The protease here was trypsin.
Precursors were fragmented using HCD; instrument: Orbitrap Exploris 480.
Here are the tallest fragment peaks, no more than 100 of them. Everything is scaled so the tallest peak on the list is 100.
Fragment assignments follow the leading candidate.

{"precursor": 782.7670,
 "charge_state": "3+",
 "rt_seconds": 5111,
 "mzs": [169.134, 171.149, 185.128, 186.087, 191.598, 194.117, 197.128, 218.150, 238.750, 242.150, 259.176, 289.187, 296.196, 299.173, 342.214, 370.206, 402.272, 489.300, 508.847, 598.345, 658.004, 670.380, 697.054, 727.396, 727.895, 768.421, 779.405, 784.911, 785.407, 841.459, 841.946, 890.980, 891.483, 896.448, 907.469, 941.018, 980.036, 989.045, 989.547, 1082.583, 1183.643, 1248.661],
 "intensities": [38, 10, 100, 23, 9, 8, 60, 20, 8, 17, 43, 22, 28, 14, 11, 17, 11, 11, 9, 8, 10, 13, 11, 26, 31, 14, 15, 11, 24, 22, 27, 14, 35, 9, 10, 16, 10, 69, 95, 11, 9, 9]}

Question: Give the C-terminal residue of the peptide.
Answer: Lysine (K).

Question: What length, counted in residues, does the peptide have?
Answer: The peptide is 25 residues long.

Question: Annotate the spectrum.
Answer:
ion	m/z
y2	218.150
y3	289.187
y4	402.272
y5	489.300
y14	1183.643
y15(2+)	670.380
y16(2+)	727.396
y17(2+)	784.911
y18(2+)	841.459
y19(2+)	890.980
y21(2+)	989.045
b2	185.128
b3	242.150
b4	370.206
y21-H2O(2+)	980.036
b10-H2O	989.547
a4	342.214
internal PV-CO	169.134
internal GQ	186.087
internal PV	197.128
internal PVV	296.196
internal LGQ	299.173
y16(2+) isotope	727.895

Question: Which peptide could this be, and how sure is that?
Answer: ALGQPVVIDNRPGAGGNIGASLAAK
Match confidence: very high
Other possibilities: none found